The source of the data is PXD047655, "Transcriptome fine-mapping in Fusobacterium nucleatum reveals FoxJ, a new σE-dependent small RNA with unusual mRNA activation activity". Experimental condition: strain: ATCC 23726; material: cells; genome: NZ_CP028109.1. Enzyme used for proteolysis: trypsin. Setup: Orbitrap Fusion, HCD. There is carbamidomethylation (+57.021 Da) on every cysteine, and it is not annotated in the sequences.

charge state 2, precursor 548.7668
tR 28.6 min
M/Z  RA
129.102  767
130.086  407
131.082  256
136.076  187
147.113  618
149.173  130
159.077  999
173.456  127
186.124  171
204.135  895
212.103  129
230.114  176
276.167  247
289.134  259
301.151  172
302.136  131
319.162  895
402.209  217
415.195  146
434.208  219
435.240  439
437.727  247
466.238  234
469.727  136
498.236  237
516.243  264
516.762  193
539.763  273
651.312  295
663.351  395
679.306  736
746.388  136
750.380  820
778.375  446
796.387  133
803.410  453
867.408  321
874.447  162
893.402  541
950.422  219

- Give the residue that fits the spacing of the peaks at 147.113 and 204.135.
  Observed difference: 57.022. Matching residue: glycine (G). Residue mass: 57.021.

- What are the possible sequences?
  {"REETYVDGK": "99%"}

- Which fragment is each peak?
  129.102: y1-H2O | 130.086: y1-NH3 | 136.076: Imm-Y | 147.113: y1 | 186.124: y2-H2O | 204.135: y2 | 301.151: y3-H2O | 302.136: y3-NH3 | 319.162: y3 | 415.195: b3 | 498.236: b4-H2O | 516.243: b4 | 539.763: precursor-H2O^2 | 651.312: a5 | 679.306: b5 | 750.380: a6 | 778.375: b6 | 893.402: b7 | 950.422: b8

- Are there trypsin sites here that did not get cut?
  Missed sites: 1, after R1.

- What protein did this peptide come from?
  Toxin-antitoxin system YwqK family antitoxin (DNF10_03500, A0A323UB58), residues 85 to 93; number of other genes with the same peptide: 1.